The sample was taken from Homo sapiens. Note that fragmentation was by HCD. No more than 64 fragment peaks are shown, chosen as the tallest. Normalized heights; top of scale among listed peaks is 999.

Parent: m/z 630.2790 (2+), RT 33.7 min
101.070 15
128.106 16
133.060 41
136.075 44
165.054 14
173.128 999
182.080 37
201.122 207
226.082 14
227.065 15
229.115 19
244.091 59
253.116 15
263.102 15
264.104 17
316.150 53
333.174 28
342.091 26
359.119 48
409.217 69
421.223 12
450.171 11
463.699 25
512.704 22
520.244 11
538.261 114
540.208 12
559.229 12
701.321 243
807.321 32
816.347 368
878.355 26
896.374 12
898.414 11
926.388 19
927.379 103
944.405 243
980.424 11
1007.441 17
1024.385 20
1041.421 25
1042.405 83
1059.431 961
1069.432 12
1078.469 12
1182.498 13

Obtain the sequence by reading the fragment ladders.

For precursor m/z 630.2790 and charge 2+: neutral mass 1258.543 Da.

The y ladder begins at 19.018 (water plus a proton) and is read from the C-terminus:
y1 182.080: +163.062 = Y
y2 253.116: +71.036 = A
y3 409.217: +156.101 = R
y4 538.261: +129.044 = E
y5 701.321: +163.060 = Y
y6 816.347: +115.026 = D
y7 944.405: +128.058 = Q
y8 1059.431: +115.026 = D
Between the last y ion and the whole peptide (MH+): 200.12 = a gap (could be L/I + S, or T + V, in either order)

b series, read from the N-terminus, beginning at a proton (1.007):
b2 201.122: +200.115 = a gap (could be L/I + S, or T + V, in either order)
b3 316.150: +115.028 = D
b5 559.229: +243.079 = a gap (could be D + Q, or E + N, in either order)
b(n) 1007.441: +448.212 = a gap of unknown composition
b(n) 1078.469: +71.028 = A
Final b -> MH+ less water: 163.07 = Y

Together the steps give [gap 200.115]DQDYERAY, with each open stretch written as its mass.

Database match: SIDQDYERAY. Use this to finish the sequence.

Gap 200.115 -> SI (200.116)
The whole peptide comes to 1258.547 Da, against 1258.543 measured.

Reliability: high, 99%
Explained peaks: 101.070 Imm-Q, 136.075 Imm-Y, 173.128 a2, 182.080 y1, 201.122 b2, 229.115 internal-ID, 244.091 internal-DQ, 253.116 y2, 316.150 b3, 359.119 internal-DQD, 409.217 y3, 463.699 y7-H2O²⁺, 520.244 y4-H2O, 538.261 y4, 559.229 b5, 701.321 y5, 816.347 y6, 926.388 y7-H2O, 927.379 y7-NH3, 944.405 y7, 1007.441 b8, 1041.421 y8-H2O, 1042.405 y8-NH3, 1059.431 y8, 1078.469 b9